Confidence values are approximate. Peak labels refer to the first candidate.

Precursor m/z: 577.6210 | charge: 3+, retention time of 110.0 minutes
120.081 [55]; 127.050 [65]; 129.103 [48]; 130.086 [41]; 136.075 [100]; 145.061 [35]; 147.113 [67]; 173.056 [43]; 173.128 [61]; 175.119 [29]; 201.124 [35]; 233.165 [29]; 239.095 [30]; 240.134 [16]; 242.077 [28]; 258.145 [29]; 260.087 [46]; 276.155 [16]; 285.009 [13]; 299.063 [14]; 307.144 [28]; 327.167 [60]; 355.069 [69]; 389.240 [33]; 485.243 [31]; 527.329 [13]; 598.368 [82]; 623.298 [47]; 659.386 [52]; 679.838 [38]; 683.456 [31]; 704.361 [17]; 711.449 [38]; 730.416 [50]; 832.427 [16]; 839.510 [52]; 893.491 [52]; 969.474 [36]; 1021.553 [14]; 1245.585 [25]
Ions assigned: 120.081 immonium F; 129.103 y1-18; 130.086 y1-17; 145.061 a2; 147.113 y1; 173.056 b2; 242.077 b3-18; 258.145 y2-18; 260.087 b3; 276.155 y2; 389.240 y3; 485.243 y7(2+); 623.298 y9(2+); 679.838 y10(2+); 704.361 y5; 832.427 y6; 969.474 y7; 1245.585 y9
Best candidate: GDSLIFEHQWELEK
Confidence: highly likely, 90%
Alternative assignments: none
Molecular formula: C79H115N19O25; Theoretical neutral mass: 1729.8312 Da; Error: +5.8 ppm; Intensity explained: 41%; Backbone bonds with an ion: 10 of 13; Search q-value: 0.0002; Source protein: Kinesin-like protein unc-104 (unc-104, P23678); Position in protein: 1286-1299; Protein's organism: Caenorhabditis elegans; Order taken from the database: G1-D2, F6-E7, W10-E11

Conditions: Taxon: Caenorhabditis elegans. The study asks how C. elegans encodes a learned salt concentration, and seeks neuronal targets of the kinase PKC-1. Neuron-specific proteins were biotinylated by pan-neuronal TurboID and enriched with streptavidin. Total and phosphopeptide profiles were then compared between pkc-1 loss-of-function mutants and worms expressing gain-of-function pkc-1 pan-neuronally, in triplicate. Recorded for this sample: material: whole animals, neuronal proteins labelled by TurboID; genotype: pan-neuronal pkc-1(A160E) gain of function; pan-neuronal TurboID; time: young adult; extract: streptavidin-enriched proteins, total peptides. Digestion: trypsin. For these measurements the instrument was Q Exactive HF and fragmentation was done by HCD.